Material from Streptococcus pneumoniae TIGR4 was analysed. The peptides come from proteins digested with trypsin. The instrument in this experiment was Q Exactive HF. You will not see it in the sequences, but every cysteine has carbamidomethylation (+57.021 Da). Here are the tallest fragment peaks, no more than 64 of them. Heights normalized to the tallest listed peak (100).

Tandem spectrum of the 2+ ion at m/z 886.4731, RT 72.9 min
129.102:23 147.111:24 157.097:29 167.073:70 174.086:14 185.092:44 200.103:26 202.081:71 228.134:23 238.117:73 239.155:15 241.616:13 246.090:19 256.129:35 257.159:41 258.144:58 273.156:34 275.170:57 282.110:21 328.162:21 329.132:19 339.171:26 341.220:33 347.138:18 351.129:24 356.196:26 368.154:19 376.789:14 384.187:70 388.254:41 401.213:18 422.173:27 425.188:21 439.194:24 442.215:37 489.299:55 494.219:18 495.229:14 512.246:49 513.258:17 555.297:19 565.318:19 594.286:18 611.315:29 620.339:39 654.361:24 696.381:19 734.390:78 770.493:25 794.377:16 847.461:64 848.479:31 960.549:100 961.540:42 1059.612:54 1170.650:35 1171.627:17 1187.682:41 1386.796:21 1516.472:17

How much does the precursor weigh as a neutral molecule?
Result 1770.932 Da; calc: (m/z − 1.00728) × 2.

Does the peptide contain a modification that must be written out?
Negative.

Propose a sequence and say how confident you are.
SNPSAQQVLLNMTIQK (very strong)

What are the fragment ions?
129.10 (y1-H2O) | 147.11 (y1) | 157.10 (internal PS-CO) | 174.09 (a2) | 185.09 (internal PS) | 200.10 (internal AQ) | 202.08 (b2) | 228.13 (internal QV) | 238.12 (internal PSA-H2O) | 246.09 (internal NM) | 256.13 (internal PSA) | 257.16 (y2-H2O) | 258.14 (y2-NH3) | 275.17 (y2) | 282.11 (b3-NH3) | 328.16 (internal AQQ) | 347.14 (internal NMT) | 368.15 (b4-H2O) | 384.19 (internal PSAQ) | 388.25 (y3) | 439.19 (b5-H2O) | 489.30 (y4) | 512.25 (internal PSAQQ) | 611.32 (internal PSAQQV) | 620.34 (y5) | 734.39 (y6) | 794.38 (b8-H2O) | 847.46 (y7) | 960.55 (y8) | 1059.61 (y9) | 1170.65 (y10-NH3) | 1187.68 (y10) | 1386.80 (y12)

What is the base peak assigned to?
It is y8 at m/z 960.549: the last 8 residues (LLNMTIQK), charge 1+.